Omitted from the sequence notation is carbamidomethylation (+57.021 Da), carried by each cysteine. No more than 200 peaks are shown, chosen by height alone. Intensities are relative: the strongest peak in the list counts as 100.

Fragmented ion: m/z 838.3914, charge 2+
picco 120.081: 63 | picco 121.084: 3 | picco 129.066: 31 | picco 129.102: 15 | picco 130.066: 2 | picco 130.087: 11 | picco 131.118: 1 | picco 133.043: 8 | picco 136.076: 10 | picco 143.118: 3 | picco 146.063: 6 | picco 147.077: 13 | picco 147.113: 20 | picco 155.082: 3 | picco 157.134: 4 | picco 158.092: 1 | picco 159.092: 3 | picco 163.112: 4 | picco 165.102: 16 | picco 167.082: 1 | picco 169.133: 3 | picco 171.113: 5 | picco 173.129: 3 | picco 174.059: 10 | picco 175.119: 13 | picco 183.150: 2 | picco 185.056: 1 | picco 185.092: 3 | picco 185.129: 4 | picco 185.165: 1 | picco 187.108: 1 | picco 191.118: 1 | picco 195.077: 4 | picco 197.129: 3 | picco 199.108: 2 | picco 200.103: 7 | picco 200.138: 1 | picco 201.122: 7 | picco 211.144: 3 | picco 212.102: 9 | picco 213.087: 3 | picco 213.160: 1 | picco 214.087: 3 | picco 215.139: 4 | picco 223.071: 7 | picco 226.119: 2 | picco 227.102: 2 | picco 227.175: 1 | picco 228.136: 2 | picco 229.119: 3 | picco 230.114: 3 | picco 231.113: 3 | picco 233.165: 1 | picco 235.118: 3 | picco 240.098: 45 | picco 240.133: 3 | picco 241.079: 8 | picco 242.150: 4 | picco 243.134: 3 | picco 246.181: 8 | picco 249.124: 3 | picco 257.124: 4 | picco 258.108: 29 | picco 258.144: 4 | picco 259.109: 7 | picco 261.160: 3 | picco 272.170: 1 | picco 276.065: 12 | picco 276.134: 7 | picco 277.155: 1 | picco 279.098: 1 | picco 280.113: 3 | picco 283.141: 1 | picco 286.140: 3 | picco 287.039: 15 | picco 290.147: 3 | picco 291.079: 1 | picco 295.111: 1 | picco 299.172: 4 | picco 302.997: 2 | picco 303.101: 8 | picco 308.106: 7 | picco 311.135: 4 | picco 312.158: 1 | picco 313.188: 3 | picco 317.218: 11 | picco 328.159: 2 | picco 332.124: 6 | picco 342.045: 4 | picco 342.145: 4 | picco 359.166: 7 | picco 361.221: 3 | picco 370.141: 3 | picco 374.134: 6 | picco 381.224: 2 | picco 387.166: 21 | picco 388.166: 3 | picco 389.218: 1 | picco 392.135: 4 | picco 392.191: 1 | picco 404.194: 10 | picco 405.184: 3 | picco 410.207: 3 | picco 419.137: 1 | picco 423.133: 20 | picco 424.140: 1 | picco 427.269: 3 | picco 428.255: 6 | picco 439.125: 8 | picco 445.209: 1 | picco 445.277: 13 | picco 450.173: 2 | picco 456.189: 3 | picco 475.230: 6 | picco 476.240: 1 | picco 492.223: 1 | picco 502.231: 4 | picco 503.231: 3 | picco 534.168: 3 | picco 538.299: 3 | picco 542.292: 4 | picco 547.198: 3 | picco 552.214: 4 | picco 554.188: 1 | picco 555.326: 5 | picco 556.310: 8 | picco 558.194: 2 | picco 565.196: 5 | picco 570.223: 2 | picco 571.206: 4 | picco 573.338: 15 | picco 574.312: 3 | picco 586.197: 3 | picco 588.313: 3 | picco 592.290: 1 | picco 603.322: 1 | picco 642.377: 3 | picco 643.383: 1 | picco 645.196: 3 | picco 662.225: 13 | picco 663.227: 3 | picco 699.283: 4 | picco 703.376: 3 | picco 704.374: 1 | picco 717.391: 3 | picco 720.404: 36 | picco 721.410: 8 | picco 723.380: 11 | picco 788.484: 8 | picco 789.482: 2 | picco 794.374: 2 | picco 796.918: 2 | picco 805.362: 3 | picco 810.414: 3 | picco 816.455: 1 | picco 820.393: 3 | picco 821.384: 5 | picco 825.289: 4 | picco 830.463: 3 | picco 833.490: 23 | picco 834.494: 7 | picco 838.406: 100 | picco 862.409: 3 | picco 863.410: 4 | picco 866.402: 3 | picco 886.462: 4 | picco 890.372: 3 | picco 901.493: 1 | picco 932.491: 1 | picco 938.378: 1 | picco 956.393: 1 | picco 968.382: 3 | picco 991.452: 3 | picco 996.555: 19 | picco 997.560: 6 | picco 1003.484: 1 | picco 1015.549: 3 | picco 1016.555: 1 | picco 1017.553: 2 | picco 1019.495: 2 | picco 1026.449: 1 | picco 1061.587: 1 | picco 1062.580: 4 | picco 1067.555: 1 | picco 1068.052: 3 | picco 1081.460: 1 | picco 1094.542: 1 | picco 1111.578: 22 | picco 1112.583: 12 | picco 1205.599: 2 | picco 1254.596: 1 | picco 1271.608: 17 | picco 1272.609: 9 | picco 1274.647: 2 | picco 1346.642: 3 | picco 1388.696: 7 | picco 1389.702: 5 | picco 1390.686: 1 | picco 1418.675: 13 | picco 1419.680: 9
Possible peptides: {"EQFCDYLFQQAVK": "99%"}
Mods: only the fixed ones; Elemental formula: C76H110N18O23S; Explained intensity: 52%; From protein: Protein pelota homolog (PELO, Q9BRX2); Position in protein: 215-227; Observed mass: 1674.768 Da; Order not fixed by the main ion series: E1-Q2
Interpreted peaks: y1 = 147.113, y2 = 246.181, y3 = 317.218, y4 = 445.277, y5 = 573.338, y6 = 720.404, y7 = 833.490, y8 = 996.555, y9 = 1111.578, y10 = 1271.608, y11 = 1418.675, b2 = 258.108, y1-H2O = 129.102, y1-NH3 = 130.087, y4-H2O = 427.269, y4-NH3 = 428.255, y5-NH3 = 556.310, y6-NH3 = 703.376, y7-NH3 = 816.455, y9-NH3 = 1094.542, b2-H2O = 240.098, b2-NH3 = 241.079, b3-H2O = 387.166, b4-H2O = 547.198, b5-H2O = 662.225, b6-H2O = 825.289, b7-H2O = 938.378, a2 = 230.114, AV-CO internal = 143.118, AV internal = 171.113, QA internal = 200.103, LF-CO internal = 233.165, QQ internal = 257.124, LF internal = 261.160, CD internal = 276.065, QF internal = 276.134, YL internal = 277.155, DY internal = 279.098, FC-CO internal = 280.113, QAV internal = 299.172, FC internal = 308.106, QQA internal = 328.159, LFQ internal = 389.218, FQQ internal = 404.194, FCD internal = 423.133, CDY internal = 439.125, FQQA internal = 475.230, CDYL internal = 552.214, FCDY internal = 586.197, imm(F) = 120.081, imm(C(cam)) = 133.043, imm(Y) = 136.076, imm(F) M+1 = 121.084, b2 M+1 = 259.109, b3-H2O M+1 = 388.166, FCD internal M+1 = 424.140, b5-H2O M+1 = 663.227, y6-NH3 M+1 = 704.374, y6 M+1 = 721.410, y7 M+1 = 834.494, y8 M+1 = 997.560, y9 M+1 = 1112.583, y10 M+1 = 1272.609, y11 M+1 = 1419.680

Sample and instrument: The sample was taken from Homo sapiens. Experimental condition: material: cell line; strain: OVSAHO. Peptides were produced with trypsin as the protease. The peptide ions were fragmented by HCD.